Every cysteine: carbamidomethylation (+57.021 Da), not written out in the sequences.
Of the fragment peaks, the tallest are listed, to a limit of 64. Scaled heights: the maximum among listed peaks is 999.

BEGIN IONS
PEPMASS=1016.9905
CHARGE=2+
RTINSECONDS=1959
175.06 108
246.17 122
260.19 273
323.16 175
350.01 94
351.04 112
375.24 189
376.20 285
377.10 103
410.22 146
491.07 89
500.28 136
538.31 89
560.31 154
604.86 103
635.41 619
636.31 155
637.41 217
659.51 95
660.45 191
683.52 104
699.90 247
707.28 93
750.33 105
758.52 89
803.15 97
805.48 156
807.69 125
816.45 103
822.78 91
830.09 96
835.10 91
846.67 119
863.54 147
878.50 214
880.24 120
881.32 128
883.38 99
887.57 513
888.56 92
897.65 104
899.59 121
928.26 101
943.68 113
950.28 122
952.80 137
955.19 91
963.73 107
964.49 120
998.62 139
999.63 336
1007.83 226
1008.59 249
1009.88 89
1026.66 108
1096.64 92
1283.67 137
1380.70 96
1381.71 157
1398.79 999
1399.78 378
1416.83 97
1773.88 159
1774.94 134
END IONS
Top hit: EITRHPEYQEDPYDLK
How sure: 99%
Modifications: none
Formula: C90H133N23O31
Mass error: +6.2 ppm
Cleavages seen: 10 of 15
Protein match: Cilia-and flagella-associated protein 96 (Tb11.01.4030, Q382W0)
Organism: Trypanosoma brucei
Neutral mass: 2031.966 Da
Ion assignments: [(260.19, "y2"), (375.24, "y3"), (500.28, "b4"), (538.31, "y4"), (635.41, "y5"), (636.31, "y5 13C"), (637.41, "b5"), (699.90, "b11(2+)"), (750.33, "y6"), (758.52, "y12-18(2+)"), (830.09, "b13(2+)"), (863.54, "b7"), (887.57, "b14(2+)"), (952.80, "y15(2+)"), (1026.66, "b8"), (1283.67, "b10"), (1380.70, "b11-18"), (1381.71, "b11-17"), (1398.79, "b11"), (1399.78, "b11 13C"), (1773.88, "b14"), (1774.94, "b14 13C")]

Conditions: The sample under study is from Trypanosoma brucei. Recorded for this sample: strain: procyclic form 29-13; material: mitochondrial extract; extract: streptavidin pulldown of biotinylated proteins; genotype: RESC8-TurboID, RESC14 RNAi. Protein digestion was performed with trypsin. How were the spectra acquired? On Orbitrap Fusion Lumos, using HCD. Fragment masses are of low resolution, good to about 0.5 m/z.